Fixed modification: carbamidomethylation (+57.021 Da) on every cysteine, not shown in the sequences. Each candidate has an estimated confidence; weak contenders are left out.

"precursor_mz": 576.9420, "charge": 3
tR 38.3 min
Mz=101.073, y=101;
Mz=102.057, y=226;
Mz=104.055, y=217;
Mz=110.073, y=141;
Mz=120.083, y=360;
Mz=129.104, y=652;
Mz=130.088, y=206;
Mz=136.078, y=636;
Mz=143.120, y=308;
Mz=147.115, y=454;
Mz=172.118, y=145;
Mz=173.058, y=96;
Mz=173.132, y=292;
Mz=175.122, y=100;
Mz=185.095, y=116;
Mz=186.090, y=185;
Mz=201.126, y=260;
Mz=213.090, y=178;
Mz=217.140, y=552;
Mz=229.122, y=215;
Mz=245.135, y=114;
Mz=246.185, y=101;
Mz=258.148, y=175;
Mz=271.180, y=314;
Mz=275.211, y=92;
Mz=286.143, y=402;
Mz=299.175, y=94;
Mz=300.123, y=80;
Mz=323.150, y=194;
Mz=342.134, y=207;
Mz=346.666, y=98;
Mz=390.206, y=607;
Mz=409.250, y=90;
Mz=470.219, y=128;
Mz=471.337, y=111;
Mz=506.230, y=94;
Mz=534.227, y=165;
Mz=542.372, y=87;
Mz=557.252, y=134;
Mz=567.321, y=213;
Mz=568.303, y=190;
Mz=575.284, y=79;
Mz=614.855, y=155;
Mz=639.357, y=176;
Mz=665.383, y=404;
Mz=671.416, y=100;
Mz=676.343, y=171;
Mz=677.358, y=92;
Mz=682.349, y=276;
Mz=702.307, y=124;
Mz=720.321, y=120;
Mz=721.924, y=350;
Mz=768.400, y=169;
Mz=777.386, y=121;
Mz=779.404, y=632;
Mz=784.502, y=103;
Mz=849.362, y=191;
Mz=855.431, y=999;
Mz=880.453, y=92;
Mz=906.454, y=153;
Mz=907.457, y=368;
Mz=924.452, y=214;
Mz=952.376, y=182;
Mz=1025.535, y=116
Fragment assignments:
147.115,y1 +K
246.185,y2 +V
409.250,y3 +Y
567.321,y5 +SA
682.349,y6 +D
779.404,y7 +P
390.206,y7^2
880.453,y8 +T
186.090,b2 +AN
323.150,b3 +H
470.219,b4 +F
557.252,b5 +S
720.321,b6 +Y
849.362,b7 +E
129.104,y1-H2O
130.088,y1-NH3
702.307,b6-H2O
300.123,PDS internal
534.227,PDSAY internal
102.057,imm. E
110.073,imm. H
120.083,imm. F
136.078,imm. Y
Best match: ANHFSYETPDSAYVK, probability 0.99
Modifications: none; Molecular formula: C78H109N19O26; Intensity explained: 41%; Bonds covered: 12 of 14; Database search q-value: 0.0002; Measured neutral mass: 1727.804 Da
Likely also present: DGLLTSDNKIEAPVKK/3 at m/z 576.66, with b2 173.058, y2 275.211, b3 286.143, y4 471.337, y5 542.372, y6 671.416, y7 784.502

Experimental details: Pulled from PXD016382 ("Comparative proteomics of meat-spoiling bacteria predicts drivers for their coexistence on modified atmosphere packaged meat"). The protease used was trypsin. Which instrument and fragmentation? Q Exactive HF-X and HCD.